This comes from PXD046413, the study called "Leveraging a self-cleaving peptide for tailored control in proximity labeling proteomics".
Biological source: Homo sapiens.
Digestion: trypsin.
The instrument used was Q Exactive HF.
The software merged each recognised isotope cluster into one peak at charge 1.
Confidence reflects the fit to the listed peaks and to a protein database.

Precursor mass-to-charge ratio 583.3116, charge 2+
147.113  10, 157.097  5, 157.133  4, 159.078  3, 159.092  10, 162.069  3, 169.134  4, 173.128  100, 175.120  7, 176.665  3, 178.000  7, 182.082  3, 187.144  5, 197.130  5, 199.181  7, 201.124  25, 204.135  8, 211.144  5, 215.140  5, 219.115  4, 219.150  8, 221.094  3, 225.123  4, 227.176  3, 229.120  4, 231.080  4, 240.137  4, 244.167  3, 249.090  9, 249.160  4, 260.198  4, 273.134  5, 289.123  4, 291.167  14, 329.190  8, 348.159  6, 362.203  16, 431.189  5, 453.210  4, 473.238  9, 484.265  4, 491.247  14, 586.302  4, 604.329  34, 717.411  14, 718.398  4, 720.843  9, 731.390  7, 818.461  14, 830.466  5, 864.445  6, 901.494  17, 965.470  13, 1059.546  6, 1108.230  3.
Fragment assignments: y1 (147.11) | y2 (204.14) | y3 (291.17) | y4 (362.20) | y5 (491.25) | y6 (604.33) | y7 (717.41) | y8 (818.46) | b2 (201.12) | b3 (348.16) | y5-H2O (473.24) | y9-CH4SO (901.49) | a2 (173.13) | internal-AS (159.08) | internal-TI-CO (187.14) | internal-TI-H2O (197.13) | internal-IL-CO (199.18) | internal-TI (215.14) | internal-M(+15.99)T-CO (221.09) | internal-IL (227.18) | internal-M(+15.99)T-H2O (231.08) | internal-M(+15.99)T (249.09)
Possible sequences:
  SIM(+15.99)TILEASGK - 0.99
Modified residues: oxidation on M3 | Chemical formula: C49H88N12O18S | Calculated monoisotopic mass: 1164.6060 Da | Error: +2.2 ppm | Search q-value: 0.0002 | Protein match: Symplekin (SYMPK, Q92797) | Protein's organism: Homo sapiens | Cleavage: one end was not made by the enzyme